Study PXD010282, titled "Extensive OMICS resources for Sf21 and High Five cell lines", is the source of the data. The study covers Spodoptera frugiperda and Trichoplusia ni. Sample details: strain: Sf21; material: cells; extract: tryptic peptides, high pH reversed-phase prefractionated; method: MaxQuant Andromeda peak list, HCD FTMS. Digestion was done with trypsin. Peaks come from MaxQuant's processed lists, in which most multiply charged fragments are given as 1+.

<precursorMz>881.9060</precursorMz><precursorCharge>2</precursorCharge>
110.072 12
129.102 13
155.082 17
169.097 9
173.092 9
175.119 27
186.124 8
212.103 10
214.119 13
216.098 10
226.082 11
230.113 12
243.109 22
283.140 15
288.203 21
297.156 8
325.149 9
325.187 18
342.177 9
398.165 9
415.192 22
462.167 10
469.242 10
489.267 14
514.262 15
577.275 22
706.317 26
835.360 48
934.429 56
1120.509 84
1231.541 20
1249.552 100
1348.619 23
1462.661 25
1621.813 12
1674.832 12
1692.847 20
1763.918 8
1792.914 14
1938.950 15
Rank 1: ATQNVEWVEEC(cam)ELR [very high]
Molecular formula: C74H115N21O27S | Explained intensity: 75% | Backbone bonds with an ion: 11 of 13 | Protein: Rab11 family-interacting protein 2 (LOC118274232, A0A2H1WBY4) | Residues: 47-60 | Organism: Spodoptera frugiperda | Observed mass: 1761.797 Da
Explained peaks:
110.072 12 = unassigned
129.102 13 = unassigned
155.082 17 = b2-H2O
169.097 9 = unassigned
173.092 9 = b2
175.119 27 = y1
186.124 8 = int. NV-CO
212.103 10 = int. TQ-H2O
214.119 13 = int. NV
216.098 10 = unassigned
226.082 11 = unassigned
230.113 12 = int. TQ
243.109 22 = int. QN
283.140 15 = b3-H2O
288.203 21 = y2
297.156 8 = unassigned
325.149 9 = unassigned
325.187 18 = unassigned
342.177 9 = int. QNV
398.165 9 = b4-NH3
415.192 22 = b4
462.167 10 = unassigned
469.242 10 = unassigned
489.267 14 = unassigned
514.262 15 = b5
577.275 22 = y4
706.317 26 = y5
835.360 48 = y6
934.429 56 = y7
1120.509 84 = y8
1231.541 20 = y9-H2O
1249.552 100 = y9
1348.619 23 = y10
1462.661 25 = y11
1621.813 12 = unassigned
1674.832 12 = unassigned
1692.847 20 = unassigned
1763.918 8 = unassigned
1792.914 14 = unassigned
1938.950 15 = unassigned